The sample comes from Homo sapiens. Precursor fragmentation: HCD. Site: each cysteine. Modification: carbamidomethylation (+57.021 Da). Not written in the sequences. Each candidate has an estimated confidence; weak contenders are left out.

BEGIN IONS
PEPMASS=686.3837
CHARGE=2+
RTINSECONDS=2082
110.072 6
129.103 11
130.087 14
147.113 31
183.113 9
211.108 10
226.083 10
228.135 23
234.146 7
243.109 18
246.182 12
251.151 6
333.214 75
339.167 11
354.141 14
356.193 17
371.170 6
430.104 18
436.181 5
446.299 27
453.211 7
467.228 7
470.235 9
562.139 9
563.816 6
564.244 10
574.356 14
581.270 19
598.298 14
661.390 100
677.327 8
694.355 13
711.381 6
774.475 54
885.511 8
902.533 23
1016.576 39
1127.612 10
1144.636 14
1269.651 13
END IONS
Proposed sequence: LNQNQISQISVK, 0.99
Mods: none | Monoisotopic mass: 1370.7518 Da | Precursor error: +0.8 ppm | Organism: Homo sapiens
Explained peaks: 147.113 [y1]; 246.182 [y2]; 333.214 [y3]; 446.299 [y4]; 574.356 [y5]; 661.390 [y6]; 774.475 [y7]; 902.533 [y8]; 1016.576 [y9]; 1144.636 [y10]; 228.135 [b2]; 356.193 [b3]; 470.235 [b4]; 598.298 [b5]; 711.381 [b6]; 129.103 [y1-H2O]; 130.087 [y1-NH3]; 885.511 [y8-NH3]; 1127.612 [y10-NH3]; 563.816 [y10-H2O++]; 211.108 [b2-NH3]; 339.167 [b3-NH3]; 453.211 [b4-NH3]; 581.270 [b5-NH3]; 694.355 [b6-NH3]; 243.109 [NQ internal]; 371.170 [QNQ internal]